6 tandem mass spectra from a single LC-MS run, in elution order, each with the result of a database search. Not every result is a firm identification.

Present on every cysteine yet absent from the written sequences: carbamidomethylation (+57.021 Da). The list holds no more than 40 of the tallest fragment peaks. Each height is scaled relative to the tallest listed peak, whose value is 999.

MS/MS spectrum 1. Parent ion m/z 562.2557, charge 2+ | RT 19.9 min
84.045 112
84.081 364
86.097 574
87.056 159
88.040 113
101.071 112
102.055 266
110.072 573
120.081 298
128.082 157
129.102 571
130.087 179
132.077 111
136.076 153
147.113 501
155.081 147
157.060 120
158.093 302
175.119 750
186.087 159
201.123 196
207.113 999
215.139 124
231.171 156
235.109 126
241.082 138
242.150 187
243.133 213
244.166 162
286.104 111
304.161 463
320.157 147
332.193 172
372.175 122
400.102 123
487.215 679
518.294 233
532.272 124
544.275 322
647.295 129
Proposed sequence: SFNQDAEANK (confidence 0.85)
Molecular formula: C46H70N14O19 | Precursor error: +2.4 ppm | Protein's organism: Caenorhabditis elegans
Annotation:
y1 147.113
y3 332.193
y5 532.272
y6 647.295
b2 235.109
y1-H2O 129.102
y1-NH3 130.087
a2 207.113
imm. E-H2O 84.045
imm. K-NH3 84.081
imm. N 87.056
imm. D 88.040
imm. Q 101.071
imm. E 102.055
imm. F 120.081

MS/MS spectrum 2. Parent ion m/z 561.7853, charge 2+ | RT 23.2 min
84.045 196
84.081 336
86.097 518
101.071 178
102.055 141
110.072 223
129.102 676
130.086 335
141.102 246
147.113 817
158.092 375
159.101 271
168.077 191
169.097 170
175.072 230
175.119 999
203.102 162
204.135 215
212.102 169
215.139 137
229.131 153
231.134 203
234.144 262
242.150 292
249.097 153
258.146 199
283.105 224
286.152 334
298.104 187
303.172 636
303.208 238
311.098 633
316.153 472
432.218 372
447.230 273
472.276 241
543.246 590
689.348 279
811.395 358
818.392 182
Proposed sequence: APNTSYAAAQK picked at isotope +1 (confidence 0.40) or RNQEYERK (confidence 0.05)
Annotation under the best match:
y1 147.113
b2 169.097
y1-H2O 129.102
y1-NH3 130.086
y2-NH3 258.146
a2 141.102
imm. Q-NH3 84.045
imm. K-NH3 84.081
imm. Q 101.071

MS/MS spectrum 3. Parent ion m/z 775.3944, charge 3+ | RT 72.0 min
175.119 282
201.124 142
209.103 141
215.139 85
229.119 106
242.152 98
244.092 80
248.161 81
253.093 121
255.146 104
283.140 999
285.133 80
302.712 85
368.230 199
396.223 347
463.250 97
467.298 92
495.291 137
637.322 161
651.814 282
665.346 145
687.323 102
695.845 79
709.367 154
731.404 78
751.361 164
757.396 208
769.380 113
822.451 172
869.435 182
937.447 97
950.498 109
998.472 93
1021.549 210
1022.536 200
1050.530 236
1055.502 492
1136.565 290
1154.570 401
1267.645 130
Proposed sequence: IDTQHRDAIHDAQLNIYGSR picked at isotope +1 (confidence 0.90)
Molecular formula: C98H155N33O33 | Protein's organism: Caenorhabditis elegans
Annotation:
y1 175.119
y6 709.367
y7 822.451
y8 950.498
y9 1021.549
y10 1136.565
y11++ 637.322
b2 229.119
b8 937.447
b9 1050.530
b11++ 651.814
b12++ 687.323
b13++ 751.361
a2 201.124
a9 1022.536
prec-NH3+++ 769.380

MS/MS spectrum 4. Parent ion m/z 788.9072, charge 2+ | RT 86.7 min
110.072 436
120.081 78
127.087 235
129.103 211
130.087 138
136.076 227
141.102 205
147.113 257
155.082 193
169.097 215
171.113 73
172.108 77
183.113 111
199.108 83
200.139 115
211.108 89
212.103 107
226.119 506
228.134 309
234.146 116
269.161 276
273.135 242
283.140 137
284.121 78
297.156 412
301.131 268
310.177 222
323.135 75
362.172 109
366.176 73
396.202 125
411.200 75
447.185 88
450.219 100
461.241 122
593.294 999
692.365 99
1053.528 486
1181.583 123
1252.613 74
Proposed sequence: HYLTAANELITDSK picked at isotope +1 (confidence 0.80)
Annotation:
y1 147.113
y2 234.146
y4 450.219
b2 301.131
y1-H2O 129.103
y1-NH3 130.087
b3-H2O 396.202
a2 273.135
imm. H 110.072
imm. Y 136.076

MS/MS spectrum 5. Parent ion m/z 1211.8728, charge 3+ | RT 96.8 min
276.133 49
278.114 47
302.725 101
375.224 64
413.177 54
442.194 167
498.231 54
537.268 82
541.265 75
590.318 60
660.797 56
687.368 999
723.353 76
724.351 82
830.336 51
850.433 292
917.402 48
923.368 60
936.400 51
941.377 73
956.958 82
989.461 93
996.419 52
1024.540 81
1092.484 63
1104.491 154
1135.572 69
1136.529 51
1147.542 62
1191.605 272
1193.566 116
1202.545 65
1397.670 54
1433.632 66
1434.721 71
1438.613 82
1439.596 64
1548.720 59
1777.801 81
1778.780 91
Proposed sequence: GYGYQGGGSNPSGQQGPVYDDN[Deamidated]GGQGGGGLYPSQEVK picked at isotope +1 (confidence 0.45) or GYGYQGGGSNPSGQQGPVYDDNGGQGGGGLYPSQEVK picked at isotope +2 (confidence 0.35)
Protein's organism: Caenorhabditis elegans
Annotation under the best match:
y3 375.224
y5 590.318
y6 687.368
y7 850.433
y12 1191.605
y16 1548.720
y18 1778.780
b3 278.114
b10 941.377
b15 1438.613
b10-H2O 923.368
PSQE internal 442.194
PSGQQ internal 498.231
PSQEV internal 541.265

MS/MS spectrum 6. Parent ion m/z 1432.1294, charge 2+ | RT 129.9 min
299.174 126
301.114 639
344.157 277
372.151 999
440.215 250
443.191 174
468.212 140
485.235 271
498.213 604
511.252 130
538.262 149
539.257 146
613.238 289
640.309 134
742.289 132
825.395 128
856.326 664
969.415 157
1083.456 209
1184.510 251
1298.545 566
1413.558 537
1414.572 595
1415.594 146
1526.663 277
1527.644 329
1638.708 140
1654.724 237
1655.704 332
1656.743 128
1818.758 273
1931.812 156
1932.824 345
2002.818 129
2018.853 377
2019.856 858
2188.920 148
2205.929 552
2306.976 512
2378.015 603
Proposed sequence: ADNAIATWSNYQ[Deamidated]IDNTNINEDCYR picked at isotope +1 (confidence 0.85)
Molecular formula: C120H176N34O46S | Protein's organism: Caenorhabditis elegans
Annotation:
y3 498.213
y4 613.238
y5 742.289
y6 856.326
y7 969.415
y8 1083.456
y9 1184.510
y10 1298.545
y11 1413.558
y12 1526.663
y13 1655.704
y14 1818.758
y15 1932.824
y16 2019.856
y17 2205.929
y18 2306.976
y19 2378.015
b3 301.114
b4 372.151
b5 485.235
y16-NH3 2002.818
y17-NH3 2188.920
b5-NH3 468.212
b6-H2O 538.262
b6-NH3 539.257
b8-H2O 825.395
a4 344.157
NAI internal 299.174
y11 isotope 1414.572

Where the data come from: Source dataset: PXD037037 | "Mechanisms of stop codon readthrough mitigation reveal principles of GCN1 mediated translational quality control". The study covers Caenorhabditis elegans and Homo sapiens. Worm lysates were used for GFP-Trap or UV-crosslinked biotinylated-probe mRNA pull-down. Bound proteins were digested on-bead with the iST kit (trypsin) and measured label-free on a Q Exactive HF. Proteins were cut into peptides with trypsin. Fragmentation by HCD; spectra measured on Q Exactive HF.